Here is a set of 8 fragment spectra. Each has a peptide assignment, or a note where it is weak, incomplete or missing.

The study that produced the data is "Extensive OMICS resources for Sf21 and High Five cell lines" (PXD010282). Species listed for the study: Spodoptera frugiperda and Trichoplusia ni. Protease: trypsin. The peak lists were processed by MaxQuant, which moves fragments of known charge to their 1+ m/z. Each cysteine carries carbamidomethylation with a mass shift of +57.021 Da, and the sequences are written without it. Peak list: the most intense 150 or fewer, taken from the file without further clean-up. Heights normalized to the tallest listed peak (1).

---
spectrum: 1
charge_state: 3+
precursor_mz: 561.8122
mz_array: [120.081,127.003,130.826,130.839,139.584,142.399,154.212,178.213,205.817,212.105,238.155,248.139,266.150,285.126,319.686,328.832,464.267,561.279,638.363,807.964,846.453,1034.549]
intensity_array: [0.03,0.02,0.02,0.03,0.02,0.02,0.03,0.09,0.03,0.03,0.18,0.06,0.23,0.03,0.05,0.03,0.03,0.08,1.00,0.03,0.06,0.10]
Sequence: none found

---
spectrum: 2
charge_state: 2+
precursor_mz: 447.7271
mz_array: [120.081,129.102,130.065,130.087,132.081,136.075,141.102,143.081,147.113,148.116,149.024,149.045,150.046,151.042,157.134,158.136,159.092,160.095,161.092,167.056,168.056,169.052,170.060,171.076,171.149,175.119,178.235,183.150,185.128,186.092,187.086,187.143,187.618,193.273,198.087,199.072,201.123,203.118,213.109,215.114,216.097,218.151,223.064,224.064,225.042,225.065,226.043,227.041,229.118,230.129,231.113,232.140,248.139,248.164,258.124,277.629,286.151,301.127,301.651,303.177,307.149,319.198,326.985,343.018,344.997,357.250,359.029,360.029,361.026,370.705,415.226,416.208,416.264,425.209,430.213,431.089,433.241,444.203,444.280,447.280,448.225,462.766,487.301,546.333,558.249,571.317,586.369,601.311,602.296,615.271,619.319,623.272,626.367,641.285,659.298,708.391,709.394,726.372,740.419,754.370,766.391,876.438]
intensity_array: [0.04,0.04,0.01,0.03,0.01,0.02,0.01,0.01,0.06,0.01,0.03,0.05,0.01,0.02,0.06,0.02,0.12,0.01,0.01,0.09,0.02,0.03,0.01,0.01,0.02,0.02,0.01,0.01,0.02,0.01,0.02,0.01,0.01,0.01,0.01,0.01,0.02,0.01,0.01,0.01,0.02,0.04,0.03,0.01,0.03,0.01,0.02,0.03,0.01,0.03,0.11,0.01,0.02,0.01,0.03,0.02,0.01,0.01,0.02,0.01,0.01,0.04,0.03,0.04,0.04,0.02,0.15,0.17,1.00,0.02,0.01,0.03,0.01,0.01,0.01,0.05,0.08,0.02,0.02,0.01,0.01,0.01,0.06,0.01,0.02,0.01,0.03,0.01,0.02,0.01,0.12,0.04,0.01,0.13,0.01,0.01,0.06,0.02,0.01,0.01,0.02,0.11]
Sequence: QFWNTAK
Confidence: high, 98%
Explained peaks: 147.113 (y1), 218.151 (y2), 319.198 (y3), 433.241 (y4), 619.319 (y5), 766.391 (y6), 129.102 (y1-H2O), 130.087 (y1-NH3), 201.123 (y2-NH3), 415.226 (y4-H2O), 601.311 (y5-H2O), 602.296 (y5-NH3), 301.651 (y5-NH3++), 258.124 (b2-H2O), 444.203 (b3-H2O), 558.249 (b4-H2O), 659.298 (b5-H2O), 248.139 (a2), 120.081 (immonium F), 159.092 (immonium W), 148.116 (y1 13C), 160.095 (immonium W 13C)

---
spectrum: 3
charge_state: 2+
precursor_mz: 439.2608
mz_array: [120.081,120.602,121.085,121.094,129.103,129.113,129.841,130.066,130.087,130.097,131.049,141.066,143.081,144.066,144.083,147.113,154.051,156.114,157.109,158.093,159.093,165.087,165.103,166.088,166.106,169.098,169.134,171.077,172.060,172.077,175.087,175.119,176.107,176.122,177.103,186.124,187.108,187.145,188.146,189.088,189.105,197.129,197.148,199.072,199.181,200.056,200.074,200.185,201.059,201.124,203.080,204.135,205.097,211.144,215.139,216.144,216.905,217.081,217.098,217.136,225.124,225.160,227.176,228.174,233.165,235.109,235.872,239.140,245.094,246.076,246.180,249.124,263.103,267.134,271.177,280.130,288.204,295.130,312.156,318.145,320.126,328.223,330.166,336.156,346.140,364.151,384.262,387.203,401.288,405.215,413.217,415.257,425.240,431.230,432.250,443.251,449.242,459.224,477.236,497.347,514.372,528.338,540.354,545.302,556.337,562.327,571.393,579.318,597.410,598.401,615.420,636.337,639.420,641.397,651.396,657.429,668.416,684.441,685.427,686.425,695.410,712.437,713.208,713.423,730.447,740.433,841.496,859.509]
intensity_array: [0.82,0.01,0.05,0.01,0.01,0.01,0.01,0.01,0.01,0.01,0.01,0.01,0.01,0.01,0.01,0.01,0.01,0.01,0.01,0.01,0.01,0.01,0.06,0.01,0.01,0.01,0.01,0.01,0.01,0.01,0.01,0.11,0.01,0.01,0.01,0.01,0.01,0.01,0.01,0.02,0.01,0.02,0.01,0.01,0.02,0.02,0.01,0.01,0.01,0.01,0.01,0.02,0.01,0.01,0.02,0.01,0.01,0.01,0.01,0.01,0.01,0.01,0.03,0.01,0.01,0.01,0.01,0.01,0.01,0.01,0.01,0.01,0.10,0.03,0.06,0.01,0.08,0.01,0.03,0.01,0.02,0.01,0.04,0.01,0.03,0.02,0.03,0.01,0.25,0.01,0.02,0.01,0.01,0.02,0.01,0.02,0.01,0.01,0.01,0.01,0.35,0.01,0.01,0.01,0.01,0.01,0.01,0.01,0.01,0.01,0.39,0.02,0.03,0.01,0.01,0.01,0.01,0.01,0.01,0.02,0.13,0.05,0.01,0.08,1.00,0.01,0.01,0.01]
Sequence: FDTIILR
Confidence: medium, 65%
Close rivals: FTDIILR (very low, 10%)
Explained peaks, assuming the first: 175.119 (y1), 288.204 (y2), 401.288 (y3), 514.372 (y4), 615.420 (y5), 730.447 (y6), 263.103 (b2), 364.151 (b3), 477.236 (b4), 157.109 (y1-H2O), 158.093 (y1-NH3), 271.177 (y2-NH3), 384.262 (y3-NH3), 497.347 (y4-NH3), 597.410 (y5-H2O), 712.437 (y6-H2O), 713.423 (y6-NH3), 245.094 (b2-H2O), 346.140 (b3-H2O), 459.224 (b4-H2O), 235.109 (a2), 336.156 (a3), 449.242 (a4), 187.145 (TI-CO internal), 189.088 (DT-CO internal), 197.129 (TI-H2O internal), 199.072 (DT-H2O internal), 199.181 (II-CO internal), 215.139 (TI internal), 217.081 (DT internal), 227.176 (II internal), 312.156 (DTI-H2O internal), 328.223 (TII internal), 330.166 (DTI internal), 443.251 (DTII internal), 120.081 (immonium F), 129.113 (immonium R), 121.085 (immonium F 13C), 176.122 (y1 13C), 188.146 (TI-CO internal 13C), 200.074 (DT-H2O internal 13C), 200.185 (II-CO internal 13C), 216.144 (TI internal 13C)

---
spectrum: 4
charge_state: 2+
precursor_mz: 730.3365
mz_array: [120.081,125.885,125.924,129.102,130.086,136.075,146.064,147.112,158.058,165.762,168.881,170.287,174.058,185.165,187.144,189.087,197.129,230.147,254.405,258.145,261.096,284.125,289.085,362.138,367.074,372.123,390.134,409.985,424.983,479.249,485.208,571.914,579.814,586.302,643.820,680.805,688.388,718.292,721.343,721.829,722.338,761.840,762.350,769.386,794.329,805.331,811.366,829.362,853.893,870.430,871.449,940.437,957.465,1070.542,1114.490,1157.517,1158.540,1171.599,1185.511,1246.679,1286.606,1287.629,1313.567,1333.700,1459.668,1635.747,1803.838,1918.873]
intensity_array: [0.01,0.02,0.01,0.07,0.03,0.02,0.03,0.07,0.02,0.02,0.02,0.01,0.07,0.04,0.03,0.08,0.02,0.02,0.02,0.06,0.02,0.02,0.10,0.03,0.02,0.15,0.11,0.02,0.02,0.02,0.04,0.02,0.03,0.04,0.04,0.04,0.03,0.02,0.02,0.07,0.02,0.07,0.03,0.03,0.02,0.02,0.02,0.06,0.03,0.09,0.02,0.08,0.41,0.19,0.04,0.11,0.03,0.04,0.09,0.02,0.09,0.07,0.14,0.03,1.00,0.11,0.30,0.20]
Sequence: unassigned

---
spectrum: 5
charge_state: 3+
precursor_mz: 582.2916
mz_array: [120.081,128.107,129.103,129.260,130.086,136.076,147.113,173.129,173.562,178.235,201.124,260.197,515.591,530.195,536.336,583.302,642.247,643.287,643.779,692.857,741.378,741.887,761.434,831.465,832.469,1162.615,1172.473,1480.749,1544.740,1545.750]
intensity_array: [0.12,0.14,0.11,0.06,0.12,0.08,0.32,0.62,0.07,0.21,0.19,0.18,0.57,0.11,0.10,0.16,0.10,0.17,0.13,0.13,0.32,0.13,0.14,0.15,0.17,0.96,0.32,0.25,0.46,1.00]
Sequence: unassigned

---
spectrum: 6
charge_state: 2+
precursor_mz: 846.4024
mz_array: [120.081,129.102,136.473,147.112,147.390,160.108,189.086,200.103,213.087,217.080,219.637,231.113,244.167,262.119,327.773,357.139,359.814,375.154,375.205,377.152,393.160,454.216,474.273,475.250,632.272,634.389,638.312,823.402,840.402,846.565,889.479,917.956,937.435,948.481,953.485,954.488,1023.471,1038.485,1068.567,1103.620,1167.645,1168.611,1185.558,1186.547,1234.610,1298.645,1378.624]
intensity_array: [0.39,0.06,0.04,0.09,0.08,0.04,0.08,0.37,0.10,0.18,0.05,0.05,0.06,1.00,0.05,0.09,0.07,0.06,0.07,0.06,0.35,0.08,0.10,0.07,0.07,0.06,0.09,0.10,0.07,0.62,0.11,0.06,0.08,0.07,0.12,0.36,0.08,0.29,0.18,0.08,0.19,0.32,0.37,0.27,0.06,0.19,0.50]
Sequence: none found

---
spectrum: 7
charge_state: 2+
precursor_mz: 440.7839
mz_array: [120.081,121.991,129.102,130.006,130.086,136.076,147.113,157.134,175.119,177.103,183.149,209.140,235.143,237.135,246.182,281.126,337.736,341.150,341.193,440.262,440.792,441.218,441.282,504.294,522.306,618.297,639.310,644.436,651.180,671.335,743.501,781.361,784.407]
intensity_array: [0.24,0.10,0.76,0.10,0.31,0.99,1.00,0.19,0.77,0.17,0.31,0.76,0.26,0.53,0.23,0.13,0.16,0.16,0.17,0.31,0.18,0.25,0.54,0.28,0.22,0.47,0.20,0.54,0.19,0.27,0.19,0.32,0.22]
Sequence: HVIATIVK
Confidence: fairly high, 90%
Explained peaks: 147.113 (y1), 246.182 (y2), 644.436 (y6), 743.501 (y7), 237.135 (b2), 522.306 (b5), 129.102 (y1-H2O), 130.086 (y1-NH3), 504.294 (b5-H2O), 209.140 (a2)

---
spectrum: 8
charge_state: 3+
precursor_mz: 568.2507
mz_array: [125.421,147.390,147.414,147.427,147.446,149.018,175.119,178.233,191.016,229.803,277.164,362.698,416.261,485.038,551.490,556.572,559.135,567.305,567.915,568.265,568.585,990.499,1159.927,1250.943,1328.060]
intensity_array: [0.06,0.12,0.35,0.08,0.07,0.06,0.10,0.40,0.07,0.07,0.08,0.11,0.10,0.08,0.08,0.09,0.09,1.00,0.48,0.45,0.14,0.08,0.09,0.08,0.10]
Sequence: no reliable match